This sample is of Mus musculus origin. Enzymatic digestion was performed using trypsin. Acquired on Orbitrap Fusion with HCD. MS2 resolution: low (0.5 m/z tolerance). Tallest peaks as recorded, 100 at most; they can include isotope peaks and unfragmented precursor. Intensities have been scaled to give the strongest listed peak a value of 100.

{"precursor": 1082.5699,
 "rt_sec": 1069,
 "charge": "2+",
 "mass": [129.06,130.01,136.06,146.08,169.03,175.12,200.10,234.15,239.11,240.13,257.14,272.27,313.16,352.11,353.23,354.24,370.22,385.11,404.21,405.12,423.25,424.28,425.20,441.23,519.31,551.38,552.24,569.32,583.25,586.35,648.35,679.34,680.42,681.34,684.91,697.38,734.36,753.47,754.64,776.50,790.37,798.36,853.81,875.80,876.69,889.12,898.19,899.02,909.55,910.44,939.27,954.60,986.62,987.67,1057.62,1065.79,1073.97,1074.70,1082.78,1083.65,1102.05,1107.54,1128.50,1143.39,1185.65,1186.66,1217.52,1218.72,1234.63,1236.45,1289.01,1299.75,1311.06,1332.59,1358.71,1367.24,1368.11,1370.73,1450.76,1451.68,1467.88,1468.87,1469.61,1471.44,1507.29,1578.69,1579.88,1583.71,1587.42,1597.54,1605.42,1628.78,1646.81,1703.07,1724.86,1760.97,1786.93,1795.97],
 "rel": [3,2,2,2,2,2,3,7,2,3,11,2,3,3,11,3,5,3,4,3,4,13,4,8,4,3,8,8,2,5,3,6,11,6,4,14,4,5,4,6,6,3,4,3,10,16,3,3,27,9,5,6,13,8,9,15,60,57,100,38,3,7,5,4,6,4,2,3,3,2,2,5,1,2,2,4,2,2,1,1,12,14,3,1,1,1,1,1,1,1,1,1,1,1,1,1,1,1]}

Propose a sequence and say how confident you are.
{"QQLAQQPANGAAPLKEDAVSK": 0.99}

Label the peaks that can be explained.
129.06 = y1-H2O, 234.15 = y2, 239.11 = b2-H2O, 240.13 = b2-NH3, 257.14 = b2, 352.11 = b3-H2O, 353.23 = b3-NH3, 354.24 = b3-NH3 isotope, 370.22 = b3, 404.21 = y4, 423.25 = b4-H2O, 424.28 = b4-NH3, 425.20 = b4-NH3 isotope, 441.23 = b4, 519.31 = y5, 551.38 = b5-H2O, 552.24 = b5-NH3, 569.32 = b5, 648.35 = y6, 679.34 = b6-H2O, 680.42 = b6-NH3, 681.34 = b6-NH3 isotope, 697.38 = b6, 734.36 = y15++, 798.36 = y16++, 889.12 = y18-H2O++, 898.19 = y18++, 954.60 = y19++, 986.62 = y9, 987.67 = y9 isotope, 1057.62 = y10, 1073.97 = prec-H2O++, 1107.54 = b11, 1128.50 = y11, 1185.65 = y12, 1186.66 = y12 isotope, 1299.75 = y13, 1450.76 = y15-NH3, 1451.68 = y15-NH3 isotope, 1467.88 = y15, 1468.87 = y15 isotope, 1760.97 = b17